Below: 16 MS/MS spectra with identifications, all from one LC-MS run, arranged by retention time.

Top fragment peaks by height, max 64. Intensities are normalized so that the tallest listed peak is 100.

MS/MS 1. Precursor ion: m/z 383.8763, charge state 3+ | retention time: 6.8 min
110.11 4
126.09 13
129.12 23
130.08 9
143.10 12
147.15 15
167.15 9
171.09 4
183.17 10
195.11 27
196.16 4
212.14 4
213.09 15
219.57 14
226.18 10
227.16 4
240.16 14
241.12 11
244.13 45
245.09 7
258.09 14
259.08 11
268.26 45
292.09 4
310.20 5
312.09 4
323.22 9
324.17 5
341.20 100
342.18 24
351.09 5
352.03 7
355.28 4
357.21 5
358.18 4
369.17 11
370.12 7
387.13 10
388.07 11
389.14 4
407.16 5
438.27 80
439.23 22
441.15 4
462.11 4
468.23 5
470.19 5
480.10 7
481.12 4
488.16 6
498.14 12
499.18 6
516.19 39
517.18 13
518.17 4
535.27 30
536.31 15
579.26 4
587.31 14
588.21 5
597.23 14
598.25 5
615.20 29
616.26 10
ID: KEEEVPPPPK
Match confidence: very high
Monoisotopic mass: 1148.6077 Da
Measured neutral mass: 1148.607 Da
Residues the ladder does not order: K1-E2
Ion assignments: 147.15 is y1, 219.57 is y4(2+), 244.13 is y2, 258.09 is b2, 268.26 is y5(2+), 323.22 is y3-H2O, 341.20 is y3, 369.17 is b3-H2O, 387.13 is b3, 438.27 is y4, 439.23 is y4 iso1, 498.14 is b4-H2O, 516.19 is b4, 517.18 is b4 iso1, 535.27 is y5, 597.23 is b5-H2O, 615.20 is b5, 616.26 is b5 iso1

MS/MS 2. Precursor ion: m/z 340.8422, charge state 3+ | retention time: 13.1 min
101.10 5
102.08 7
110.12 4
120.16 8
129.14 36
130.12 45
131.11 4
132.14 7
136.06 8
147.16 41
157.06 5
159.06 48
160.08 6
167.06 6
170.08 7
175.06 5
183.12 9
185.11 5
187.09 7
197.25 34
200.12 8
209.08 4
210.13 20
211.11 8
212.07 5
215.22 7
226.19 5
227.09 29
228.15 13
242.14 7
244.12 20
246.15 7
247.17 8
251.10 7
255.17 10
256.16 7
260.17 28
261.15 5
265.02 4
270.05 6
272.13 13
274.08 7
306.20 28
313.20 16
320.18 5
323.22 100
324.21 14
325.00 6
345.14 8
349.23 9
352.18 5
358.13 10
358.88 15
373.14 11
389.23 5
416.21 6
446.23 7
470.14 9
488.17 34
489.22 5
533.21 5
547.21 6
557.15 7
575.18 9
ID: SREDSWLK
Match confidence: very high
Monoisotopic mass: 1019.5036 Da
Measured neutral mass: 1019.505 Da
Residues the ladder does not order: S1-R2
Ion assignments: 129.14 is y1-H2O, 147.16 is y1, 159.06 is imm. W, 227.09 is b2-NH3, 242.14 is y2-H2O, 244.12 is b2, 260.17 is y2, 345.14 is a3, 373.14 is b3, 389.23 is y6(2+), 446.23 is y3, 470.14 is b4-H2O, 488.17 is b4, 489.22 is b4 iso1, 533.21 is y4, 575.18 is b5

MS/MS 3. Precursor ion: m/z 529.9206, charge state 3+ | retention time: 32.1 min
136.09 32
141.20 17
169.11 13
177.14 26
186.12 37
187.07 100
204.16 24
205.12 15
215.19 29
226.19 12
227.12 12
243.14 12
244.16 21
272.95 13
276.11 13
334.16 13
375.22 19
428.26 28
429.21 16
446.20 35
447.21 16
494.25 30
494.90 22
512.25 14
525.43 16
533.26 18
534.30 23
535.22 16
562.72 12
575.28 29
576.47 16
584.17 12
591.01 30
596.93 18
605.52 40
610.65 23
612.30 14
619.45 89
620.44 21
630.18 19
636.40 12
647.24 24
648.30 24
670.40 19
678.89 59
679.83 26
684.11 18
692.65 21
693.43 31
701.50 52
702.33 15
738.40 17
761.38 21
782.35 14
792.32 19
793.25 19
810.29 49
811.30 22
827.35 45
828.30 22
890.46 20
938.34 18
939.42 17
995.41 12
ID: KDMASNYKELGFQG
Match confidence: very high
Monoisotopic mass: 1586.7399 Da
Measured neutral mass: 1586.740 Da
Residues the ladder does not order: K1-D2, Q13-G14
Ion assignments: 136.09 is imm. Y, 186.12 is y2-H2O, 187.07 is y2-NH3, 204.16 is y2, 226.19 is b2-H2O, 244.16 is b2, 334.16 is y3-NH3, 375.22 is b3, 428.26 is b4-H2O, 446.20 is b4, 533.26 is b5, 534.30 is b9(2+), 591.01 is b10(2+), 619.45 is b11(2+), 630.18 is b6-NH3, 647.24 is b6, 810.29 is b7, 811.30 is b7 iso1, 938.34 is b8

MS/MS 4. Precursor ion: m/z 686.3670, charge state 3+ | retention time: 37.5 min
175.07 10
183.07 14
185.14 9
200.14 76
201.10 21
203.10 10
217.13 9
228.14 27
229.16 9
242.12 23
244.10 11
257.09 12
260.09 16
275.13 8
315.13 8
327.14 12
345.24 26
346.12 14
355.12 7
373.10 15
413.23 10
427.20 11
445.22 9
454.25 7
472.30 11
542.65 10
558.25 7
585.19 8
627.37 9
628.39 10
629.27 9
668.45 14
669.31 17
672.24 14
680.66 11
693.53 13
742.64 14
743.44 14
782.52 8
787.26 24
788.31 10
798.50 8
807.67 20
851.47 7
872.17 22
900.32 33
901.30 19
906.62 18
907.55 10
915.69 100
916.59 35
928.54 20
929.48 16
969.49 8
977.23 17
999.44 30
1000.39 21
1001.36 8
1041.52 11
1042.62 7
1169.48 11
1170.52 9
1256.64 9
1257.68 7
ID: NLSEEVENTISVDRPVKK
Match confidence: very high
Monoisotopic mass: 2056.0800 Da
Measured neutral mass: 2056.079 Da
Residues the ladder does not order: N1-L2, E5-V6, N8-T9, S11-V12, R14-V16
Ion assignments: 200.14 is a2, 228.14 is b2, 275.13 is y2, 315.13 is b3, 427.20 is b4-NH3, 454.25 is y4-NH3, 627.37 is y5, 672.24 is b6, 680.66 is parent-H2O(3+), 693.53 is y12(2+), 742.64 is y6, 807.67 is y14(2+), 872.17 is y15(2+), 915.69 is y16(2+), 928.54 is y8, 1041.52 is y9, 1042.62 is y9 iso1, 1256.64 is y11, 1257.68 is y11 iso1

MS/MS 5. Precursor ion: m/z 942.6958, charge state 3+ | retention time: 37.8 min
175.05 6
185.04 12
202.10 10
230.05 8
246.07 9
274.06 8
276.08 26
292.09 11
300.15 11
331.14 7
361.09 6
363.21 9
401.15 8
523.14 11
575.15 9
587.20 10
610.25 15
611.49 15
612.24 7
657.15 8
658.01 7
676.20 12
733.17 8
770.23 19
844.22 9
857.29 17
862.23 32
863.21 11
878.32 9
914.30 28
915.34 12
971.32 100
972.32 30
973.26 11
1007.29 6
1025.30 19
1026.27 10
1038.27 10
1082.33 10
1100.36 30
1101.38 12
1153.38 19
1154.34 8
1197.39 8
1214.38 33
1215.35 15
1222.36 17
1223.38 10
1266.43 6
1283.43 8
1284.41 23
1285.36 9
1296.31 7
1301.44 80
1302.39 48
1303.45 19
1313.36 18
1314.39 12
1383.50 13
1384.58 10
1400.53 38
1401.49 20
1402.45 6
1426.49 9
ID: C(+57.02)DPSDTGEYQC(+57.02)IVSNEGGSC(+57.02)SC(+57.02)STR
Match confidence: very high
Monoisotopic mass: 2825.0633 Da
Measured neutral mass: 2825.066 Da
Residues the ladder does not order: C1-D5
Ion assignments: 175.05 is y1, 276.08 is y2, 363.21 is y3, 523.14 is y4, 575.15 is b5, 610.25 is y5, 657.15 is b11(2+), 676.20 is b6, 733.17 is b7, 770.23 is y6, 844.22 is b8-H2O, 857.29 is y7, 862.23 is b8, 863.21 is b8 iso1, 914.30 is y8, 915.34 is y8 iso1, 971.32 is y9, 972.32 is y9 iso1, 1007.29 is b9-H2O, 1025.30 is b9, 1026.27 is b9 iso1, 1082.33 is y10-H2O, 1100.36 is y10, 1101.38 is y10 iso1, 1153.38 is b10, 1154.34 is b10 iso1, 1197.39 is y11-NH3, 1214.38 is y11, 1215.35 is y11 iso1, 1283.43 is y12-H2O, 1284.41 is y12-NH3, 1285.36 is y12-NH3 iso1, 1296.31 is b11-NH3, 1301.44 is y12, 1302.39 is y12 iso1, 1313.36 is b11, 1314.39 is b11 iso1, 1383.50 is y13-NH3, 1384.58 is y13-NH3 iso1, 1400.53 is y13, 1401.49 is y13 iso1, 1426.49 is b12

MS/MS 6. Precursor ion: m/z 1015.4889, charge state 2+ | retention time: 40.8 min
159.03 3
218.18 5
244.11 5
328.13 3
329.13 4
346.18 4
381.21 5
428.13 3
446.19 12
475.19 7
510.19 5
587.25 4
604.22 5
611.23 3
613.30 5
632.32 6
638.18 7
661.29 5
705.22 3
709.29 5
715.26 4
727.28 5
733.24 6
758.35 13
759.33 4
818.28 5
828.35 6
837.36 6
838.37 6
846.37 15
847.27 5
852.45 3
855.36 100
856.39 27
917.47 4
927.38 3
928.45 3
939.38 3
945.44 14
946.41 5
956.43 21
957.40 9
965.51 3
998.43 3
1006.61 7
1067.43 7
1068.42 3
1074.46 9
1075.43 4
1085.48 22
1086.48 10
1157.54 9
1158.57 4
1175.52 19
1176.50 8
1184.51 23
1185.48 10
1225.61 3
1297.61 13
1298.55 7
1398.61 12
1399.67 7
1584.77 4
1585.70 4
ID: KDSDWTLVETPPGEEQAK
Match confidence: very high
Monoisotopic mass: 2028.9640 Da
Measured neutral mass: 2028.963 Da
Residues the ladder does not order: K1-D2, S3-D4, G13-E14, A17-K18
Ion assignments: 159.03 is imm. W, 218.18 is y2, 244.11 is b2, 328.13 is y3-H2O, 329.13 is y3-NH3, 346.18 is y3, 428.13 is b4-H2O, 446.19 is b4, 475.19 is y4, 587.25 is y5-NH3, 632.32 is b5, 661.29 is y6, 705.22 is a6, 715.26 is b6-H2O, 733.24 is b6, 758.35 is y7, 759.33 is y7 iso1, 818.28 is a7, 828.35 is b7-H2O, 837.36 is y8-H2O, 846.37 is b7, 847.27 is b7 iso1, 855.36 is y8, 856.39 is y8 iso1, 917.47 is a8, 927.38 is b8-H2O, 939.38 is y9-NH3, 945.44 is b8, 946.41 is b8 iso1, 956.43 is y9, 957.40 is y9 iso1, 1006.61 is parent-H2O(2+), 1067.43 is y10-H2O, 1074.46 is b9, 1075.43 is b9 iso1, 1085.48 is y10, 1086.48 is y10 iso1, 1157.54 is b10-H2O, 1175.52 is b10, 1176.50 is b10 iso1, 1184.51 is y11, 1185.48 is y11 iso1, 1297.61 is y12, 1298.55 is y12 iso1, 1398.61 is y13, 1399.67 is y13 iso1, 1584.77 is y14, 1585.70 is y14 iso1

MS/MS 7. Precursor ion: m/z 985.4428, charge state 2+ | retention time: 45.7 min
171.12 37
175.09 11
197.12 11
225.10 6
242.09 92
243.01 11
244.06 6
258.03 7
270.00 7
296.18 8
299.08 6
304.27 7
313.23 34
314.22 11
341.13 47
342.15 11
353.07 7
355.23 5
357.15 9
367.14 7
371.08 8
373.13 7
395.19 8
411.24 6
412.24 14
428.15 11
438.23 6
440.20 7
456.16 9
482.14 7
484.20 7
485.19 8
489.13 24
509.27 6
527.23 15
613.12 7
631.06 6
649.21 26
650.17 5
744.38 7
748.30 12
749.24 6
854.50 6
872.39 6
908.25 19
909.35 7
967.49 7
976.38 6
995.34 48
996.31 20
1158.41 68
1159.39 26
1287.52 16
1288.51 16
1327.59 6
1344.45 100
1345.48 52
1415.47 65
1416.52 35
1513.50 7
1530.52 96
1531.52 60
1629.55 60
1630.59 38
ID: GLAVVDAGEYSC(+57.02)VC(+57.02)GQER
Match confidence: very high
Monoisotopic mass: 1968.8670 Da
Measured neutral mass: 1968.871 Da
Residues the ladder does not order: G1-L2, G15-Q16
Ion assignments: 171.12 is b2, 175.09 is y1, 225.10 is b3-NH3, 242.09 is b3, 304.27 is y2, 313.23 is a4, 341.13 is b4, 412.24 is a5, 440.20 is b5, 489.13 is y4, 527.23 is a6, 649.21 is y5, 650.17 is y5 iso1, 748.30 is y6, 749.24 is y6 iso1, 908.25 is y7, 909.35 is y7 iso1, 976.38 is parent-H2O(2+), 995.34 is y8, 996.31 is y8 iso1, 1158.41 is y9, 1159.39 is y9 iso1, 1287.52 is y10, 1288.51 is y10 iso1, 1327.59 is y11-NH3, 1344.45 is y11, 1345.48 is y11 iso1, 1415.47 is y12, 1416.52 is y12 iso1, 1513.50 is y13-NH3, 1530.52 is y13, 1531.52 is y13 iso1, 1629.55 is y14, 1630.59 is y14 iso1

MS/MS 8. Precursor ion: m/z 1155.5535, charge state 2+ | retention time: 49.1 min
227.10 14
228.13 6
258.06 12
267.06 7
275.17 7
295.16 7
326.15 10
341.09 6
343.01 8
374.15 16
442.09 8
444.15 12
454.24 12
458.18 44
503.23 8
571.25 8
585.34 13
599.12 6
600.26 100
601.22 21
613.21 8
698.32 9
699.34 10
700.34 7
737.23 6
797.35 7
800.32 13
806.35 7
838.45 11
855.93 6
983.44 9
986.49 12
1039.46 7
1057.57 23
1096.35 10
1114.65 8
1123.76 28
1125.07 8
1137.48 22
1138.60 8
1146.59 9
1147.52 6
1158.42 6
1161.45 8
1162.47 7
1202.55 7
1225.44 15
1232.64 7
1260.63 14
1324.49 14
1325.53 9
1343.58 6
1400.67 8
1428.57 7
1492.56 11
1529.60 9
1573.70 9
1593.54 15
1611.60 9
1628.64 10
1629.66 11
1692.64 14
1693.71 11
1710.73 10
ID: M(+15.99)FFASHTEEEVSVTVPEVQK
Match confidence: very high
Monoisotopic mass: 2309.0886 Da
Measured neutral mass: 2309.092 Da
Residues the ladder does not order: M1-F2, A4-H6, S12-V13, Q19-K20
Ion assignments: 258.06 is y2-NH3, 267.06 is a2, 275.17 is y2, 295.16 is b2, 374.15 is y3, 442.09 is b3, 503.23 is y4, 600.26 is y5, 601.22 is y5 iso1, 613.21 is b10(2+), 699.34 is y6, 737.23 is b6, 800.32 is y7, 806.35 is b14(2+), 838.45 is b7, 986.49 is y9, 1096.35 is b9, 1146.59 is parent-H2O(2+), 1225.44 is b10, 1324.49 is b11, 1325.53 is b11 iso1, 1343.58 is y12, 1492.56 is b13-H2O, 1573.70 is y14, 1611.60 is b14, 1692.64 is b15-H2O, 1693.71 is b15-H2O iso1, 1710.73 is b15 or y15

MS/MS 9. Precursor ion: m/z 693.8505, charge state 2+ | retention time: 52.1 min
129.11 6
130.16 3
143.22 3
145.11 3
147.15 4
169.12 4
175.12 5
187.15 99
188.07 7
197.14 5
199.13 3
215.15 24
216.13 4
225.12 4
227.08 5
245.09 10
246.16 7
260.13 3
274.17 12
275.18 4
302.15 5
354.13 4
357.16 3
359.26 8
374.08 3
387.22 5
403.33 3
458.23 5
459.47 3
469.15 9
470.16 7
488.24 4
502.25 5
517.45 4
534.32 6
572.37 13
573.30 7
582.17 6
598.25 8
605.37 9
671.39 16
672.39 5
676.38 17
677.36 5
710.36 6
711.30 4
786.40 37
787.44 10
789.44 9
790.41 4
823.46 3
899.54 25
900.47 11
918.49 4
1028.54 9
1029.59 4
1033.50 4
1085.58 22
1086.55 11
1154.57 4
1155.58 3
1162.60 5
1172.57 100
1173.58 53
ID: (-17.03)-QLEDELAAMQKK
Match confidence: very high
Monoisotopic mass: 1385.6861 Da
Measured neutral mass: 1385.686 Da
Residues the ladder does not order: Q1-L2
Ion assignments: 129.11 is y1-H2O, 147.15 is y1, 197.14 is a2, 225.12 is b2, 275.18 is y2, 354.13 is b3, 403.33 is y3, 469.15 is b4, 534.32 is y4, 598.25 is b5, 605.37 is y5, 676.38 is y6, 677.36 is y6 iso1, 711.30 is b6, 789.44 is y7, 790.41 is y7 iso1, 918.49 is y8, 1033.50 is y9, 1162.60 is y10

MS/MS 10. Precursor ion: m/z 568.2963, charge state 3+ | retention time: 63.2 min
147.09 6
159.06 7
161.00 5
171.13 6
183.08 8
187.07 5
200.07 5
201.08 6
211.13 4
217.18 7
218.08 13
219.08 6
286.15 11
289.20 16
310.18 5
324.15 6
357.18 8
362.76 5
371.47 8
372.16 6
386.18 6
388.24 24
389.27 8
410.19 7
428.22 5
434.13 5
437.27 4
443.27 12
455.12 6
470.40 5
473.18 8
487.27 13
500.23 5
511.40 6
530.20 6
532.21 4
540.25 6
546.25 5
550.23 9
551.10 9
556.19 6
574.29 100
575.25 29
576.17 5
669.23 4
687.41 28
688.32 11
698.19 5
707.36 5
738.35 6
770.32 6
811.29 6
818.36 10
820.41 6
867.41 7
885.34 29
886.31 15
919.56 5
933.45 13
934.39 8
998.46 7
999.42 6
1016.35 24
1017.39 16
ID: TSFHTPVDMLSVVAAK
Match confidence: high
Monoisotopic mass: 1701.8760 Da
Measured neutral mass: 1701.867 Da
Residues the ladder does not order: T1-H4, T5-V7
Ion assignments: 147.09 is y1, 161.00 is a2, 200.07 is y2-H2O, 201.08 is y2-NH3, 218.08 is y2, 289.20 is y3, 388.24 is y4, 389.27 is y4 iso1, 443.27 is b8(2+), 455.12 is b4-H2O, 473.18 is b4, 487.27 is y5, 546.25 is a5, 574.29 is y6, 575.25 is y6 iso1, 687.41 is y7, 688.32 is y7 iso1, 770.32 is b7, 818.36 is y8, 885.34 is b8, 886.31 is b8 iso1, 933.45 is y9, 934.39 is y9 iso1, 1016.35 is b9, 1017.39 is b9 iso1

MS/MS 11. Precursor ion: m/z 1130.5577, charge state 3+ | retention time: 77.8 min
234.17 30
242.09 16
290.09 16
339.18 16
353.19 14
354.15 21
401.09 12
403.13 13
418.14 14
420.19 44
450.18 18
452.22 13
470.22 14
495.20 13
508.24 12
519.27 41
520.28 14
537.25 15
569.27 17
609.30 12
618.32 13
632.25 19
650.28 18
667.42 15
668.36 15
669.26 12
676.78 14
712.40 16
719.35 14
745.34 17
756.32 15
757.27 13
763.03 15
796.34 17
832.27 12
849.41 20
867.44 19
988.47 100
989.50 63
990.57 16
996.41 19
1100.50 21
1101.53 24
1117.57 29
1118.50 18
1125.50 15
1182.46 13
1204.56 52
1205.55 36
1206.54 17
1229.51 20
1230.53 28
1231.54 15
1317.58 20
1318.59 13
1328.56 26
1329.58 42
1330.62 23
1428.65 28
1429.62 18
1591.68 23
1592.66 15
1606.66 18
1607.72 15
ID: EPLQSLQAEEGSTATLQC(+57.02)ELSEPTATVVWSK
Match confidence: very high
Monoisotopic mass: 3388.6344 Da
Measured neutral mass: 3388.651 Da
Residues the ladder does not order: E1-L6, S12-Q17, C18-E19, P23-A25, S30-K31
Ion assignments: 234.17 is y2, 403.13 is y3-NH3, 420.19 is y3, 450.18 is b4-H2O, 519.27 is y4, 520.28 is y4 iso1, 537.25 is b5-H2O, 618.32 is y5, 650.28 is b6-H2O, 668.36 is b6, 719.35 is y6, 763.03 is b15-H2O(2+), 796.34 is b7, 849.41 is b8-H2O, 867.44 is b8, 988.47 is y9, 989.50 is y9 iso1, 996.41 is b9, 1100.50 is y10-NH3, 1117.57 is y10, 1118.50 is y10 iso1, 1125.50 is b10, 1182.46 is b11, 1204.56 is y11, 1205.55 is y11 iso1, 1317.58 is y12, 1318.59 is y12 iso1, 1428.65 is y13-H2O, 1429.62 is y13-H2O iso1, 1606.66 is y14, 1607.72 is y14 iso1

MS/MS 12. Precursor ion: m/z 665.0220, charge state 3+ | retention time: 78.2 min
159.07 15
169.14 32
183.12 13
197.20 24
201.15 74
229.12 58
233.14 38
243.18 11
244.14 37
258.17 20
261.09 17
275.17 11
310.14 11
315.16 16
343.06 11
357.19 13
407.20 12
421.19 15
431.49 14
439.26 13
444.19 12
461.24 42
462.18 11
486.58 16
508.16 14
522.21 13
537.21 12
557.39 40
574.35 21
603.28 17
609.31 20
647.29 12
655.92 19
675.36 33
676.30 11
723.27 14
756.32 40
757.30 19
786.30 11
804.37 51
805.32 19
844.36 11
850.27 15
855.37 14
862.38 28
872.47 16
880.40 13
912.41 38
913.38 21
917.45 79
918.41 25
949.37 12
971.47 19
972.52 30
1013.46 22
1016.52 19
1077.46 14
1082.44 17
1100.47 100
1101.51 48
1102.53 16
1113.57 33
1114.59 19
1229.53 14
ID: FIC(+57.02)TVTGTPVIETIWQK
Match confidence: very high
Monoisotopic mass: 1992.0390 Da
Measured neutral mass: 1992.044 Da
Residues the ladder does not order: F1-I2, V5-T8, Q16-K17
Ion assignments: 159.07 is imm. W, 233.14 is a2, 243.18 is b2-H2O, 261.09 is b2, 275.17 is y2, 421.19 is b3, 444.19 is y3-NH3, 461.24 is y3, 462.18 is y3 iso1, 522.21 is b4, 557.39 is y9(2+), 574.35 is y4, 603.28 is b5-H2O, 675.36 is y5, 676.30 is y5 iso1, 804.37 is y6, 805.32 is y6 iso1, 862.38 is b8-H2O, 880.40 is b8, 917.45 is y7, 918.41 is y7 iso1, 1016.52 is y8, 1113.57 is y9, 1114.59 is y9 iso1

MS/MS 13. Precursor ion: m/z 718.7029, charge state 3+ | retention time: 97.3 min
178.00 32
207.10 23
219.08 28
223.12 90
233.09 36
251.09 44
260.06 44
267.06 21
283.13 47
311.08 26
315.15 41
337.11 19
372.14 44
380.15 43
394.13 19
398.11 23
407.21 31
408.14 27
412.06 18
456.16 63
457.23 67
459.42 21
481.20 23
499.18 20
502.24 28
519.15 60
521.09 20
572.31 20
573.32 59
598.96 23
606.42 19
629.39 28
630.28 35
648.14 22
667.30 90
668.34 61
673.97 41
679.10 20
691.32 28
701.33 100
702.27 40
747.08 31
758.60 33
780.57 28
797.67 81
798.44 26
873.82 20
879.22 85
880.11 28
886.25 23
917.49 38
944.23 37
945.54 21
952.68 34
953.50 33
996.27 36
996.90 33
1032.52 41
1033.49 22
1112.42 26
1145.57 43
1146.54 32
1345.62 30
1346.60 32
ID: YSFYTFSLLDHLPYFIK
Match confidence: very high
Monoisotopic mass: 2153.0874 Da
Measured neutral mass: 2153.087 Da
Residues the ladder does not order: P13-Y14, I16-K17
Ion assignments: 223.12 is a2, 233.09 is b2-H2O, 251.09 is b2, 260.06 is y2, 380.15 is b3-H2O, 398.11 is b3, 407.21 is y3, 459.42 is y7(2+), 573.32 is y9(2+), 630.28 is y10(2+), 667.30 is y5, 747.08 is y12(2+), 780.57 is y6, 797.67 is y13(2+), 879.22 is y14(2+), 917.49 is y7, 952.68 is y15(2+), 996.27 is y16(2+), 1032.52 is y8, 1033.49 is y8 iso1, 1145.57 is y9, 1146.54 is y9 iso1, 1345.62 is y11

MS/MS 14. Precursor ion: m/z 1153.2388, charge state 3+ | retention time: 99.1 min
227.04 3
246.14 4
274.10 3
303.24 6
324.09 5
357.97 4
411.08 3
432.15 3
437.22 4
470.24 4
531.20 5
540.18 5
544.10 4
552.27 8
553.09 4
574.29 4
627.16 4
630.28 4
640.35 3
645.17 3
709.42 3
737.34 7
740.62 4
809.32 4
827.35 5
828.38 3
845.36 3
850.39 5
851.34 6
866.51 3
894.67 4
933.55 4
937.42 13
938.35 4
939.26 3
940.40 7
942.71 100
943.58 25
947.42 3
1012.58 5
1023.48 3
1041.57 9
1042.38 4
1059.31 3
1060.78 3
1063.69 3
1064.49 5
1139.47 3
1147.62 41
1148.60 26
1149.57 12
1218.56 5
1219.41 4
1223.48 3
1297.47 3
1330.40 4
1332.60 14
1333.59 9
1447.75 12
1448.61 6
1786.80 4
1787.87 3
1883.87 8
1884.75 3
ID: IDEIDATSITISWEPPELDGGAPLSGYVVEQR
Match confidence: high
Monoisotopic mass: 3456.6937 Da
Measured neutral mass: 3456.695 Da
Residues the ladder does not order: I1-E3, I4-E14, P16-L18, P23-L24, G26-Y27, Q31-R32
Ion assignments: 303.24 is y2, 357.97 is b3, 432.15 is y3, 531.20 is y4, 574.29 is y10(2+), 630.28 is y5, 827.35 is b8-H2O, 828.38 is b8-H2O iso1, 850.39 is y7, 933.55 is y18-H2O(2+), 937.42 is y8, 938.35 is y8 iso1, 942.71 is y18(2+), 1041.57 is b10-H2O, 1042.38 is b10-H2O iso1, 1063.69 is b19(2+), 1147.62 is y10, 1148.60 is y10 iso1, 1218.56 is y11, 1219.41 is y11 iso1, 1332.60 is y13, 1333.59 is y13 iso1, 1447.75 is y14, 1448.61 is y14 iso1, 1786.80 is y17, 1787.87 is y17 iso1, 1883.87 is y18, 1884.75 is y18 iso1

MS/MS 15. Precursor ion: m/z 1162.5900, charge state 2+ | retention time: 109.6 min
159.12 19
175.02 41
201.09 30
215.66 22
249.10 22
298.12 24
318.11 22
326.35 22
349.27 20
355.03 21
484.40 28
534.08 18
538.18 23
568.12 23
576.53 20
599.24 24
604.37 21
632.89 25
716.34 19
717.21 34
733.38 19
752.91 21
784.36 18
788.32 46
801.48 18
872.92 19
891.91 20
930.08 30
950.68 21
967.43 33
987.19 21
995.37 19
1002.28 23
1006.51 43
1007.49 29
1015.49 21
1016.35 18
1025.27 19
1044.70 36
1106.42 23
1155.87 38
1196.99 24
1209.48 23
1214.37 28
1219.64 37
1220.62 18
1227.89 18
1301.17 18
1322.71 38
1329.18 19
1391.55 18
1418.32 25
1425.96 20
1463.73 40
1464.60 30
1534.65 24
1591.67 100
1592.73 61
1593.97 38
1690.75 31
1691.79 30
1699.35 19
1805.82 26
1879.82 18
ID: TFSLANVGADENVAFALANMLR
Match confidence: very high
Monoisotopic mass: 2323.1631 Da
Measured neutral mass: 2323.165 Da
Residues the ladder does not order: T1-F2, S3-N6, D10-E11, N12-V13, A14-F15, A18-L21
Ion assignments: 175.02 is y1, 249.10 is b2, 318.11 is b3-H2O, 604.37 is y5, 716.34 is b7-NH3, 717.21 is y6, 733.38 is b7, 788.32 is y7, 1006.51 is y9, 1007.49 is y9 iso1, 1219.64 is y11, 1220.62 is y11 iso1, 1463.73 is y13, 1464.60 is y13 iso1, 1534.65 is y14, 1591.67 is y15, 1592.73 is y15 iso1, 1690.75 is y16, 1691.79 is y16 iso1

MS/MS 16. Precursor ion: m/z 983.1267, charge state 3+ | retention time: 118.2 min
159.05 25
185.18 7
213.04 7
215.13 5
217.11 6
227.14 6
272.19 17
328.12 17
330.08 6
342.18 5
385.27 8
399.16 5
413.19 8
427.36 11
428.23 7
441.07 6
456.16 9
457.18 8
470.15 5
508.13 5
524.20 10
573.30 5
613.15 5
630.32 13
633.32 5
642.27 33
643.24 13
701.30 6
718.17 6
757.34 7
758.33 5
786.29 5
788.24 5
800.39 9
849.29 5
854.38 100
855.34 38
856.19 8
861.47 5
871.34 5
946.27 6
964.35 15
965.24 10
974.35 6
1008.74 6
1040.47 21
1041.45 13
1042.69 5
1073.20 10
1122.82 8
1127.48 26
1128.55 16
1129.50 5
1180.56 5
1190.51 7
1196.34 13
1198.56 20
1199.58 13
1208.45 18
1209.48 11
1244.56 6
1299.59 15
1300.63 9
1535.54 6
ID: LLDDGFGMDPFPDDLTASWPDWALPR
Match confidence: very high
Monoisotopic mass: 2946.3534 Da
Measured neutral mass: 2946.358 Da
Residues the ladder does not order: G5-G7, P10-F11, P12-D14, P25-R26
Ion assignments: 159.05 is imm. W, 227.14 is b2, 272.19 is y2, 342.18 is b3, 385.27 is y3, 456.16 is y4, 457.18 is b4, 633.32 is a6, 642.27 is y5, 718.17 is b7, 757.34 is y6, 758.33 is y6 iso1, 849.29 is b8, 854.38 is y7, 855.34 is y7 iso1, 861.47 is y15-H2O(2+), 946.27 is b9-H2O, 964.35 is b9, 965.24 is b9 iso1, 1040.47 is y8, 1041.45 is y8 iso1, 1127.48 is y9, 1128.55 is y9 iso1, 1190.51 is b11-H2O, 1198.56 is y10, 1199.58 is y10 iso1, 1208.45 is b11, 1209.48 is b11 iso1, 1299.59 is y11, 1300.63 is y11 iso1, 1535.54 is b14

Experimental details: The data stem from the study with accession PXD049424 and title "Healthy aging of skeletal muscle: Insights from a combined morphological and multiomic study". Sample source (organism): Homo sapiens. Recorded for this sample: material: skeletal muscle biopsy; clinical group: healthy (no neuromuscular disorder); extract: whole tissue protein lysate, tryptic digest. The protease used was trypsin. The measurements used Orbitrap Fusion Lumos as the mass spectrometer and HCD for fragmentation. MS2 resolution: low (0.5 m/z tolerance).